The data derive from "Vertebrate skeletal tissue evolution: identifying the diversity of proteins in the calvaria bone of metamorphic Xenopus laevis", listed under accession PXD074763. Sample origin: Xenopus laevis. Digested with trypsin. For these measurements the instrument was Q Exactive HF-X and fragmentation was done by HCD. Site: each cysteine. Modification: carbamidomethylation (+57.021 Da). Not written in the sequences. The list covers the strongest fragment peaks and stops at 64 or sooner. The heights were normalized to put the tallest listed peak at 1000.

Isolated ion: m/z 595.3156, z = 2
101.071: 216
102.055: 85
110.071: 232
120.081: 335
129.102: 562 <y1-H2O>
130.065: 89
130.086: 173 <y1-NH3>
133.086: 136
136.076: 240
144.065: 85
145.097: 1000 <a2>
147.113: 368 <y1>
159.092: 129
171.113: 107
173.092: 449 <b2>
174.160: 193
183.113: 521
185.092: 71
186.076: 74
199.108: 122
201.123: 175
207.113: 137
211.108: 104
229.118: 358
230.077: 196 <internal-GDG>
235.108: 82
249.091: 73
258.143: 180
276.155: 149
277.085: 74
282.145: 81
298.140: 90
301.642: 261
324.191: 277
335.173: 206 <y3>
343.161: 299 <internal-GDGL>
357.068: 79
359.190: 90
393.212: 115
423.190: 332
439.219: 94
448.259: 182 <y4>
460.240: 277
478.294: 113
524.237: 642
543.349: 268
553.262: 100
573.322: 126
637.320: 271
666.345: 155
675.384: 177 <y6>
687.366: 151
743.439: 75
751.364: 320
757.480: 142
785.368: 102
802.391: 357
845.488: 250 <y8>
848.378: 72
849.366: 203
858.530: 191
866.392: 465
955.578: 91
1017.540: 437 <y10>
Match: TAGDGLNILGMK
Confidence: very strong
Modified residues: none
Explained intensity: 31%
Neutral mass: 1188.617 Da